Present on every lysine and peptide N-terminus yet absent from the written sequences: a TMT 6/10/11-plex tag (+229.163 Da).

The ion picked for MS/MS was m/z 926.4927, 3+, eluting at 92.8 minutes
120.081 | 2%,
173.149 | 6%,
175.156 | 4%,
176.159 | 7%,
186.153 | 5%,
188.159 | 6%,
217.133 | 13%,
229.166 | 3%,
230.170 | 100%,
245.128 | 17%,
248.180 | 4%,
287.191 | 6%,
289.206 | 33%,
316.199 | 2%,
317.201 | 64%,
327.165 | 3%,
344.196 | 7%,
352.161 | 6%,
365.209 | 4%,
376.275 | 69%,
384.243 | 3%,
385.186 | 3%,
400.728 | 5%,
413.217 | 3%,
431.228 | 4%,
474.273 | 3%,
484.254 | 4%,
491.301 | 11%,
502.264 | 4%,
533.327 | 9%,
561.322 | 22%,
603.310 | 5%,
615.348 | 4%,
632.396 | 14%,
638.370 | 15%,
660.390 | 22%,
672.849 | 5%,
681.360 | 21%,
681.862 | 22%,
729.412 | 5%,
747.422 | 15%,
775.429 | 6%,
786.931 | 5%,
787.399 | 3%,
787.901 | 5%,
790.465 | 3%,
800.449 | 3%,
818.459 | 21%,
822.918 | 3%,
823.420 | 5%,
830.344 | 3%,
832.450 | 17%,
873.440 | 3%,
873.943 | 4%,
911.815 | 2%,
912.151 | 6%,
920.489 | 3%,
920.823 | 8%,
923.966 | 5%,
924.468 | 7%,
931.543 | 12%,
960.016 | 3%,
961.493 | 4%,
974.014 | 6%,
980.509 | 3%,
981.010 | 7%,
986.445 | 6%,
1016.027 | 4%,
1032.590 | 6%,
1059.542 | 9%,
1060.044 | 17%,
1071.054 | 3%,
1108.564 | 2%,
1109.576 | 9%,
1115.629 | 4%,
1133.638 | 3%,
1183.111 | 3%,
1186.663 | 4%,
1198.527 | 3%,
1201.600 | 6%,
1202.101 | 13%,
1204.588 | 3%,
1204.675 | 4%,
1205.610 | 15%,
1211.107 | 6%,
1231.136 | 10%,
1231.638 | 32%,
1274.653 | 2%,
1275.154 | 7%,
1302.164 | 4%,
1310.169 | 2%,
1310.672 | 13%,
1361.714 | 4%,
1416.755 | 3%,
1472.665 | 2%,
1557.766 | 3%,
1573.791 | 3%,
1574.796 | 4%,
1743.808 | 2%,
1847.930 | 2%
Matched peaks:
376.275	y1 +K
491.301	y2 +D
638.370	y3 +F
775.429	y4 +H
832.450	y5 +G
961.493	y6 +E
1108.564	y7 +F
1205.610	y8 +P
603.310	y8²⁺
1361.714	y9 +R
681.360	y9²⁺
1573.791	y11 +PD
787.399	y11²⁺
822.918	y12²⁺ +A
873.440	y13²⁺ +T
923.966	y14²⁺ +T
980.509	y15²⁺ +L
1016.027	y16²⁺ +A
1059.542	y17²⁺ +S
1231.136	y20²⁺ +PFV
317.201	b1 +S
561.322	b3 +PF
660.390	b4 +V
747.422	b5 +S
818.459	b6 +A
931.543	b7 +L
1032.590	b8 +T
1133.638	b9 +T
1204.675	b10 +A
1416.755	b12 +PD
786.931	b13²⁺ +R
1201.600	b20²⁺
474.273	y2-NH3
672.849	y9-NH3²⁺
729.412	b5-H2O
800.449	b6-H2O
1115.629	b9-H2O
1186.663	b10-H2O
289.206	a1
533.327	a3
632.396	a4
790.465	a6
920.489	precursor-H2O³⁺
920.823	precursor-NH3³⁺
217.133	internal-PF-CO
245.128	internal-PF
344.196	internal-PFV
431.228	internal-PFVS
502.264	internal-PFVSA
615.348	internal-PFVSAL
120.081	immonium F
230.170	cleaved tag
681.862	y9²⁺ M+1
787.901	y11²⁺ M+1
823.420	y12²⁺ M+1
873.943	y13²⁺ M+1
924.468	y14²⁺ M+1
981.010	y15²⁺ M+1
1060.044	y17²⁺ M+1
1202.101	b20²⁺ M+1
1574.796	y11 M+1
Candidate peptides:
#1 SPFVSALTTAPDRPFEGHFDK	99%
Monoisotopic mass: 2776.4590 Da
Bonds covered: 18 of 20
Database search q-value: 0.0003
Protein match: PDZ and LIM domain protein Zasp (Zasp52, A1ZA47)
Observed mass: 2776.456 Da
Residues the ladder does not order: P2-F3, P11-D12

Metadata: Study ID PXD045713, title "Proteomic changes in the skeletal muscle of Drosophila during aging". Sample origin: Drosophila melanogaster. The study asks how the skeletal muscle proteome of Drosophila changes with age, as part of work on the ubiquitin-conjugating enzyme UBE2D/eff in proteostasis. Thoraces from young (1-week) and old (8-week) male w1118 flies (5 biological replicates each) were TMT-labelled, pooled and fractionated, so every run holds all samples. The sample: run type: fraction series; strain: w1118; material: thorax (skeletal muscle), male; mixed conditions: age 1 week and 8 weeks; fraction: 3. The proteins were cleaved with trypsin. MS instrument: Orbitrap Fusion | fragmentation: HCD.